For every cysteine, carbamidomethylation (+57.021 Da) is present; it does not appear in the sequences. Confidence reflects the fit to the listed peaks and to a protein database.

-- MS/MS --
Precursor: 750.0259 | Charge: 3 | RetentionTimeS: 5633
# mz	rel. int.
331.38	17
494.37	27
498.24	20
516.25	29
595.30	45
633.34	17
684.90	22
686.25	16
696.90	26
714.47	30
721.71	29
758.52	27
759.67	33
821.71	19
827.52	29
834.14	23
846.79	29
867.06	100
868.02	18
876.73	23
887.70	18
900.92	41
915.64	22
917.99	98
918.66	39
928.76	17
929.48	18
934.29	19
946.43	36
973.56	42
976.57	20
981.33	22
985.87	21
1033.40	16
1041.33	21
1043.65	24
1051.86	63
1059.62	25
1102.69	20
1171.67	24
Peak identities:
867.06,y_15++
1051.86,b_19++
595.30,y_5 or y_10++
973.56,y_8
946.43,b_9
714.47,a_7
516.25,b_5
827.52,b_15++
758.52,y_6
494.37,y_4
1059.62,b_10
981.33,y_17++
1102.69,y_9
498.24,b_5-H2O
929.48,b_9-NH3
331.38,y_3
Call: SSIDIEN[Ammonia-loss]GFISESQYTYALK (confidence 0.70); alternatively another sequence or form (confidence 0.30)

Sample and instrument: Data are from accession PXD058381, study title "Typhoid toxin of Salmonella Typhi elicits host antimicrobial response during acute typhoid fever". The material is from Homo sapiens. Recorded for this sample: material: blood plasma, immunodepleted of 14 abundant proteins. The digesting enzyme was trypsin. These are CID spectra acquired on LTQ Orbitrap Elite. Fragment m/z values are accurate only to about 0.5.